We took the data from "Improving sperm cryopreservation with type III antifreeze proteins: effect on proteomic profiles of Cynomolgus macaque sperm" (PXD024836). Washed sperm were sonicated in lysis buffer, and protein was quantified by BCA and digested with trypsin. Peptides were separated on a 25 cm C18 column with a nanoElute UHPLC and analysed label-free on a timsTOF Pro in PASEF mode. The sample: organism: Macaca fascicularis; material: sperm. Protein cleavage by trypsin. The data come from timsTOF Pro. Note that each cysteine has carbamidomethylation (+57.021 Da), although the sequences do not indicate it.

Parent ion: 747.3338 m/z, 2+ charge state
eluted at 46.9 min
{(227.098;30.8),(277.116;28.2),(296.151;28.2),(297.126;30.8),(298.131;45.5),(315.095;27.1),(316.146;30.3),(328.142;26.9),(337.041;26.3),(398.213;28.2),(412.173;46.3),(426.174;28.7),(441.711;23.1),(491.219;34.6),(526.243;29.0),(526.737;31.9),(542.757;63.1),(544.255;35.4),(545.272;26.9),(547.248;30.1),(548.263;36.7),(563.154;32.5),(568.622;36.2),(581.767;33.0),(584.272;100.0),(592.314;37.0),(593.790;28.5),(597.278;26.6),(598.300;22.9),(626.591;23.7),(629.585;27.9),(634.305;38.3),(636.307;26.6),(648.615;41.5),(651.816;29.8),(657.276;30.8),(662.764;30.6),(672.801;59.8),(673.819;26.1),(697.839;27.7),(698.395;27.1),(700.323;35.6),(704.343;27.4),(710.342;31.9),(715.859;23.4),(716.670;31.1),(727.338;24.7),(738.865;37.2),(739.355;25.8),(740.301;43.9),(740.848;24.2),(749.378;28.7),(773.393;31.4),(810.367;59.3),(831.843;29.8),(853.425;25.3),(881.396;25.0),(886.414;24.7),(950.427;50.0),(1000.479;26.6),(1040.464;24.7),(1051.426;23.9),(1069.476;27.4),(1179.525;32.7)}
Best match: FHLGEPEASTQFM
Probability: 99%
PTMs: none
Elemental formula: C67H96N16O21S
Share of listed intensity explained: 21%
Cleavage: one end was not made by the enzyme
Residues whose order the peaks leave open: F1-L3, G4-E5, P6-E7, S9-T10
Assignments:
297.126  y2
398.213  b3
584.272  b5
810.367  b7
881.396  b8
1069.476  b10
672.801  b12(2+)
950.427  b9-H2O
526.243  b10-H2O(2+)
1179.525  b11-H2O